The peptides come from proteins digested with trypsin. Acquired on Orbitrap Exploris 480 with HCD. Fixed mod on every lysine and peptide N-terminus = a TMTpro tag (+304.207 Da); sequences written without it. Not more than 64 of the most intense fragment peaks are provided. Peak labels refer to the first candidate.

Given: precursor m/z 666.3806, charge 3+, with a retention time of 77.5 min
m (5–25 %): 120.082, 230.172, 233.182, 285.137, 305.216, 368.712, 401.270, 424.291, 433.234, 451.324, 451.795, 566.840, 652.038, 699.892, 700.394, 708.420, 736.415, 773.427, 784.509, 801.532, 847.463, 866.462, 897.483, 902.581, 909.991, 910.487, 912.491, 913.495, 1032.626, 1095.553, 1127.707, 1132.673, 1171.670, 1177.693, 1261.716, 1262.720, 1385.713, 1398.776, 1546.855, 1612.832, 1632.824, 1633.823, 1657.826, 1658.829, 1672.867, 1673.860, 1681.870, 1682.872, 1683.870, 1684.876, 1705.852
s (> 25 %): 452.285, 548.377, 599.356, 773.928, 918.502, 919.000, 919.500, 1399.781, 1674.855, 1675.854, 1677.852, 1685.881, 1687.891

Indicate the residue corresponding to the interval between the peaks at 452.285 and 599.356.
The gap equals 147.071 and corresponds to phenylalanine (F), which has a residue mass of 147.068.

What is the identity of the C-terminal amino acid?
K, lysine.

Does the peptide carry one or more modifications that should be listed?
No.

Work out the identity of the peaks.
548.377 -> y2; 452.285 -> b1; 599.356 -> b2; 1132.673 -> y7; 1262.720 -> y8 isotope; 1261.716 -> y8; 305.216 -> whole tag; 700.394 -> y9^2 isotope; 699.892 -> y9^2; 424.291 -> a1; 1398.776 -> y9; 801.532 -> y4; 451.324 -> y1; 736.415 -> b3; 784.509 -> y4-NH3; 451.795 -> y5^2; 708.420 -> a3; 773.427 -> y10^2; 120.082 -> Imm-F; 1095.553 -> b6; 902.581 -> y5; 433.234 -> b4^2; 566.840 -> y7^2; 401.270 -> y4^2; 368.712 -> b3^2

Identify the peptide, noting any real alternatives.
FFHETETPRPK, 99%

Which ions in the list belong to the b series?
b1, b2, b3, b4 and b6.